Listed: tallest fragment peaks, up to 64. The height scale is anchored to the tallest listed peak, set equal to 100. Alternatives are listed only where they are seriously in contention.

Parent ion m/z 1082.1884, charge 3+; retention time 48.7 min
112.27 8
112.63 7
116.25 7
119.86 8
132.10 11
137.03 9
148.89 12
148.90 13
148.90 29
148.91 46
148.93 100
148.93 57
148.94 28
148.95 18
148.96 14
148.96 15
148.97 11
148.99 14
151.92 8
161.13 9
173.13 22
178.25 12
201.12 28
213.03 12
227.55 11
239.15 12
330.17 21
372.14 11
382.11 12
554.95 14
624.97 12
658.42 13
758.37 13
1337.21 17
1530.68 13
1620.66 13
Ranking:
- TVEIDGTVLHEGDYLSLNGSTGEVYYGEVK (60%)
- other (40%)
Measured neutral mass: 3243.543 Da
Interpreted peaks:
a2	173.13
b2	201.12
b3	330.17
y6	758.37

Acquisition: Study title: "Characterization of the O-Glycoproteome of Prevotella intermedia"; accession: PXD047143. Sample species: Prevotella intermedia ATCC 25611 = DSM 20706. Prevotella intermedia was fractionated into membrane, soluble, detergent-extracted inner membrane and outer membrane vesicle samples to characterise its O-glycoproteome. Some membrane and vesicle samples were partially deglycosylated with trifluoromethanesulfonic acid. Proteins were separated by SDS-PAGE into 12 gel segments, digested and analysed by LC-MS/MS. Sample details: strain: ATCC 25611. enzyme=trypsin. Measured on Orbitrap Fusion Lumos.